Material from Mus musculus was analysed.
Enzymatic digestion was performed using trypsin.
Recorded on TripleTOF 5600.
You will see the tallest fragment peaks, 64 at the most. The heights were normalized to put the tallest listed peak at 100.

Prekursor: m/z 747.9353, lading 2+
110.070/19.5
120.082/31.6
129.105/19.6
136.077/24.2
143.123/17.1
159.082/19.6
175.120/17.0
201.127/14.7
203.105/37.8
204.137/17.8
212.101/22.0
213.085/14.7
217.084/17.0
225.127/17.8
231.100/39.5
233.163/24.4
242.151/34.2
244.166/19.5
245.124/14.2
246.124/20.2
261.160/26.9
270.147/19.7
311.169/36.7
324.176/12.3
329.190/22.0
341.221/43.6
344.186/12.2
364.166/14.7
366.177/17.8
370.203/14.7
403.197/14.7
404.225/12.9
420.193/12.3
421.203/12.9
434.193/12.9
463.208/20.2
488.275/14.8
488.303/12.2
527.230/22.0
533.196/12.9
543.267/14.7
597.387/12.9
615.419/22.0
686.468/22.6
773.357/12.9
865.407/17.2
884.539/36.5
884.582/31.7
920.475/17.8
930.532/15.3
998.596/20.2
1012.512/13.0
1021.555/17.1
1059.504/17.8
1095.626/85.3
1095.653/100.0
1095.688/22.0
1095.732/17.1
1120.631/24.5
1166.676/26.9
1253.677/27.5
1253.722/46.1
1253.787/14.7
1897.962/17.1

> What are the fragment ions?
mz,ion
175.120,y1
225.127,b2-NH3
242.151,b2
270.147,internal PTA
311.169,b3-H2O
615.419,y5
686.468,y6
884.539,y8
998.596,y9
1095.653,y10
1166.676,y11
1253.722,y12

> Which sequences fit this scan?
- LQSAPNPTALLTLR (confidence 99%)

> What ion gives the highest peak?
The peak at m/z 1095.653 is y10: the last 10 residues (PNPTALLTLR), charge 1+.

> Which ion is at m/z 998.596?
The signal at m/z 998.596 is annotated y9: the last 9 residues (NPTALLTLR), charge 1+.

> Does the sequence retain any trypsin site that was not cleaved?
It has none.

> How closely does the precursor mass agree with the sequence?
Error -0.4 ppm vs. calculated m/z 747.9356.